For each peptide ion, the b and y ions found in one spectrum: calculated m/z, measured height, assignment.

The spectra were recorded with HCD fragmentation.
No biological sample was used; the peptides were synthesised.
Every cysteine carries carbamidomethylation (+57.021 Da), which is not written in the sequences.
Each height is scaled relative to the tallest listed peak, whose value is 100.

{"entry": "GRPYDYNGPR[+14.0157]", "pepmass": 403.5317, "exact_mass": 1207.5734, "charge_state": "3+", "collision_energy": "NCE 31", "ms2": [[143.597, 4, "y2(2+)"], [172.108, 8, "y3(2+)"], [189.135, 46, "y1"], [214.130, 16, "b2"], [229.130, 1, "y4(2+)"], [286.187, 19, "y2"], [295.140, 3, "b5(2+)"], [311.183, 3, "b3"], [343.209, 47, "y3"], [376.672, 1, "b6(2+)"], [457.252, 38, "y4"], [474.246, 13, "b4"], [589.273, 100, "b5"], [620.315, 5, "y5"], [752.336, 9, "b6"]]}

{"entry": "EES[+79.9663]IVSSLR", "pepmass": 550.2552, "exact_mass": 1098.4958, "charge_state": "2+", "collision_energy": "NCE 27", "ms2": [[175.119, 6, "y1"], [259.092, 7, "b2"], [288.203, 4, "y2"], [375.235, 14, "y3"], [426.091, 2, "b3"], [462.267, 100, "y4"], [485.734, 1, "y8(2+)"], [561.336, 97, "y5"], [674.420, 8, "y6"], [841.418, 12, "y7"]]}

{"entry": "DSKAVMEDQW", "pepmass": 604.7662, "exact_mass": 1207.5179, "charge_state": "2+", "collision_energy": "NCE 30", "ms2": [[203.066, 6, "b2"], [205.097, 100, "y1"], [331.161, 13, "b3"], [333.156, 12, "y2"], [381.179, 5, "b7(2+)"], [402.198, 47, "b4"], [438.692, 8, "b8(2+)"], [448.183, 6, "y3"], [501.267, 70, "b5"], [577.225, 2, "y4"], [632.307, 33, "b6"], [708.266, 5, "y5"], [761.350, 25, "b7"], [876.377, 25, "b8"], [1004.435, 20, "b9"], [1006.466, 2, "y8"]]}

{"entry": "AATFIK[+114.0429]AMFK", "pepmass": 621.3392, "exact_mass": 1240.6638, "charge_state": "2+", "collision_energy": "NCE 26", "ms2": [[143.081, 23, "b2"], [147.113, 31, "y1"], [244.129, 34, "b3"], [294.181, 29, "y2"], [391.198, 21, "b4"], [425.222, 16, "y3"], [426.244, 11, "y6(2+)"], [496.259, 46, "y4"], [499.778, 39, "y7(2+)"], [504.282, 15, "b5"], [550.302, 95, "y8(2+)"], [585.821, 17, "y9(2+)"], [738.397, 88, "y5"], [746.420, 18, "b6"], [817.457, 5, "b7"], [851.481, 100, "y6"], [948.497, 12, "b8"], [998.549, 76, "y7"], [1095.566, 13, "b9"], [1099.597, 38, "y8"]]}

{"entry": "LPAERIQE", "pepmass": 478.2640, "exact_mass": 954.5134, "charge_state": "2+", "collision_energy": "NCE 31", "ms2": [[148.060, 5, "y1"], [211.144, 5, "b2"], [276.119, 2, "y2"], [284.166, 1, "b5(2+)"], [404.737, 1, "b7(2+)"], [421.722, 100, "y7(2+)"], [545.304, 5, "y4"], [567.325, 5, "b5"], [674.347, 24, "y5"], [680.409, 1, "b6"], [745.384, 82, "y6"], [842.437, 53, "y7"]]}

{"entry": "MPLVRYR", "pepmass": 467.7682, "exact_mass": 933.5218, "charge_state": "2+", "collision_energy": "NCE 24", "ms2": [[175.119, 29, "y1"], [229.101, 9, "b2"], [338.182, 8, "y2"], [342.185, 9, "b3"], [353.722, 15, "y5(2+)"], [402.248, 100, "y6(2+)"], [494.283, 8, "y3"], [593.352, 11, "y4"], [597.354, 9, "b5"], [706.436, 13, "y5"], [760.417, 18, "b6"], [803.489, 18, "y6"]]}